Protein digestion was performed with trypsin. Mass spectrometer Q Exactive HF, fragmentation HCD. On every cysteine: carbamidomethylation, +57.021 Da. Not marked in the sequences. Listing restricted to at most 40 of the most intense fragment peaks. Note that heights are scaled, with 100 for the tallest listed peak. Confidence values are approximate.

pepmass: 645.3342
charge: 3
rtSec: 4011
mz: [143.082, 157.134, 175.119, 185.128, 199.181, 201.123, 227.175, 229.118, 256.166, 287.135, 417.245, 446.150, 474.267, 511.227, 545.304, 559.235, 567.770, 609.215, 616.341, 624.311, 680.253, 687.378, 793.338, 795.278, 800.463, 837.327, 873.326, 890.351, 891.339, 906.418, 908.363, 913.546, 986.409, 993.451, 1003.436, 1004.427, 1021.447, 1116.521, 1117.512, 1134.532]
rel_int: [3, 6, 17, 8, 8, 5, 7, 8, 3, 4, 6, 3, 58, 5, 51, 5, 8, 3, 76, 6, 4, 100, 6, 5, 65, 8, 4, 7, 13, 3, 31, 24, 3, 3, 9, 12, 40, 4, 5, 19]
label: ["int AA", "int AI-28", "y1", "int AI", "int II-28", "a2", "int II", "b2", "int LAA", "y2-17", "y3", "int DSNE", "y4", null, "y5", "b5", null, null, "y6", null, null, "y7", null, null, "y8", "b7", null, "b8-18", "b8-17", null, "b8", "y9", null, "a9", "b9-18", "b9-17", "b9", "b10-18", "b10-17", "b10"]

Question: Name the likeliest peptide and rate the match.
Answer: LDSNEYDAIILAAAGLER 99%

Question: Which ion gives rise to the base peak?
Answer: The signal at m/z 687.378 is annotated y7: the last 7 residues (AAAGLER), charge 1+.

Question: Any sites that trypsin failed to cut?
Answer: Missed sites: 0.

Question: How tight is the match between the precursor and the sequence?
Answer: Referenced to the computed m/z of 645.3337, the error is +0.8 ppm.

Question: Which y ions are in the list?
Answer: y1, y3, y4, y5, y6, y7, y8 and y9.